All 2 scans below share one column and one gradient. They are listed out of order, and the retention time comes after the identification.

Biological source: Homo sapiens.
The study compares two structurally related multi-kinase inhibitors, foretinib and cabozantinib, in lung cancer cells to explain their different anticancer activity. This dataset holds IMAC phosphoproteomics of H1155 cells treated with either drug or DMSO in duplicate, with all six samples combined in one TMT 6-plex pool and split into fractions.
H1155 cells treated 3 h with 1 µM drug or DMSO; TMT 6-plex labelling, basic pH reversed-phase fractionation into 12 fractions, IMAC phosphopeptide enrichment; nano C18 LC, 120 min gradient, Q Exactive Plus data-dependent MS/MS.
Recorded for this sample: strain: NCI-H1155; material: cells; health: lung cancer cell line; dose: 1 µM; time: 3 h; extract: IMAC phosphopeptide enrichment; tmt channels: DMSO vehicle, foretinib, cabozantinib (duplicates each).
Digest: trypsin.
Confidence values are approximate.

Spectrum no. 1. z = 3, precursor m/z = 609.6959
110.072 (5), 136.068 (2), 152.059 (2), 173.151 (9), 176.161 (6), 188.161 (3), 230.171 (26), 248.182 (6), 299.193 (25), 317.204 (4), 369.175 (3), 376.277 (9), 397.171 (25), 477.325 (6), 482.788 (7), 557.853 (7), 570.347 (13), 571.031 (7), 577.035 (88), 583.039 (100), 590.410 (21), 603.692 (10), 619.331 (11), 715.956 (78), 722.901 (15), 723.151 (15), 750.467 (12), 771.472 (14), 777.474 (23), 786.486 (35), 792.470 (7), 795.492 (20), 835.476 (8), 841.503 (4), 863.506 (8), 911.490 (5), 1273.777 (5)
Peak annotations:
376.28: y1 +K[+229.1629]
477.33: y2 +T
590.41: y3 +L
792.47: y5 +SD
863.51: y6 +A
715.96: y9^2+ +PIK[+229.1629]
397.17: b1 +[+229.1629]-S[+79.9663]
482.79: b4^2+ +PIK[+229.1629]
619.33: b7^2+ +ASD
570.35: b7-98^2+
369.18: a1
577.04: prec-98^3+
603.69: prec-18^3+
841.50: internal PIK[+229.1629]ASD
230.17: whole tag
Candidate: [+229.1629]-S[+79.9663]PIK[+229.1629]ASDLTK[+229.1629]
P(correct): 99%
Retention time: 30.6 min

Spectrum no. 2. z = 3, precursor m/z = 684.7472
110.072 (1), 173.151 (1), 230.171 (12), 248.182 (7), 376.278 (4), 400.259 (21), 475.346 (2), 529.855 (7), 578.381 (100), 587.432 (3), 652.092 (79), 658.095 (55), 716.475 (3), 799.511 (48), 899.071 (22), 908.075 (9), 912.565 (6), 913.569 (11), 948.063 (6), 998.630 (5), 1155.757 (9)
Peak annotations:
376.28: y1 +K[+229.1629]
475.35: y2 +V
529.86: y5^2+ +PK[+229.1629]E
1155.76: y6 +P
578.38: y6^2+
587.43: b1 +[+229.1629]-K[+229.1629]
716.48: b2 +E
799.51: b3-98
400.26: b3-98^2+
652.09: prec-98^3+
230.17: whole tag
Candidate: [+229.1629]-K[+229.1629]ET[+79.9663]PPK[+229.1629]EVK[+229.1629]
P(correct): 99%
Retention time: 23.0 min